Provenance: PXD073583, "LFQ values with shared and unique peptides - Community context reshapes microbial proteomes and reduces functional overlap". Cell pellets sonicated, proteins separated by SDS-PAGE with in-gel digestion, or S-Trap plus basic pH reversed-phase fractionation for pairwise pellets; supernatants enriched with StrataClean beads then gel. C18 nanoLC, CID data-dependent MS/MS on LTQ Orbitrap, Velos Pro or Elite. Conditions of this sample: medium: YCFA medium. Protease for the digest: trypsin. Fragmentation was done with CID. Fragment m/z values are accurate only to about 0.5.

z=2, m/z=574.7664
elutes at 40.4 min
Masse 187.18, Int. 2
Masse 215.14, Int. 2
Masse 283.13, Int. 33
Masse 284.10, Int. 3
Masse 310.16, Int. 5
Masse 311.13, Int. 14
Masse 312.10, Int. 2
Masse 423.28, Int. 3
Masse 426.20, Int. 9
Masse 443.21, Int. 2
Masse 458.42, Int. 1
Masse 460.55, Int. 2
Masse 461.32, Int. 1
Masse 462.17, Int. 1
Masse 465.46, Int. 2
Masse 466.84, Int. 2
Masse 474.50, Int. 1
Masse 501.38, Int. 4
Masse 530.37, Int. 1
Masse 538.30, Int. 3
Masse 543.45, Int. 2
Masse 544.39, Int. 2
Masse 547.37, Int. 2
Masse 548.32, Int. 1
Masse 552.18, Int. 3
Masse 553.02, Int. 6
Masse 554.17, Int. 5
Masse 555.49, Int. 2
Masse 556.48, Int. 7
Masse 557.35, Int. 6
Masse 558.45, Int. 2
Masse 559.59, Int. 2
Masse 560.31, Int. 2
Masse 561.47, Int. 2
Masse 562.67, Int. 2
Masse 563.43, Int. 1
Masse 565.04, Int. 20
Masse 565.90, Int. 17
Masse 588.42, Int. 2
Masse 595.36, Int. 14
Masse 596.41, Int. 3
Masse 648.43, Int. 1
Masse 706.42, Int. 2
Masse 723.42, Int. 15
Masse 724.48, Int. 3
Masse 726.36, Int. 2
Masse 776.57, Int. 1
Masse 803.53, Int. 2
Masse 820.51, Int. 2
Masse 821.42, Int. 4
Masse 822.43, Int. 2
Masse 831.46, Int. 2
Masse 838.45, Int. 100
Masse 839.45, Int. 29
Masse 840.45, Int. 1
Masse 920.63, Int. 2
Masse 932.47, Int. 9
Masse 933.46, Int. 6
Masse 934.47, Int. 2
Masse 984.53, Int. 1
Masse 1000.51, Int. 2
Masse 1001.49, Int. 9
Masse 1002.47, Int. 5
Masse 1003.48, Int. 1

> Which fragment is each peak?
y2: 310.16
y3: 423.28
y4: 538.30
y5: 595.36
y6: 723.42
y7: 838.45
y8: 1001.49
y8(2+): 501.38
b2: 311.13
b3: 426.20
b6: 726.36
b8: 1002.47
y6-NH3: 706.42
a2: 283.13
y5 13C: 596.41
y6 13C: 724.48
b8 13C: 1003.48

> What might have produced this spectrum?
FYDQGDIYK
Confidence: 0.99

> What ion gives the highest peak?
The peak at m/z 838.45 is y7: the last 7 residues (DQGDIYK), charge 1+.

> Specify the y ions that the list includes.
y2, y3, y4, y5, y6, y7 and y8.

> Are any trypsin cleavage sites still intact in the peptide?
Missed cleavages: none.

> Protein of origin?
Methionine--tRNA ligase (metG, A0A1M5ZXV0, Butyrivibrio fibrisolvens), residues 114 to 122.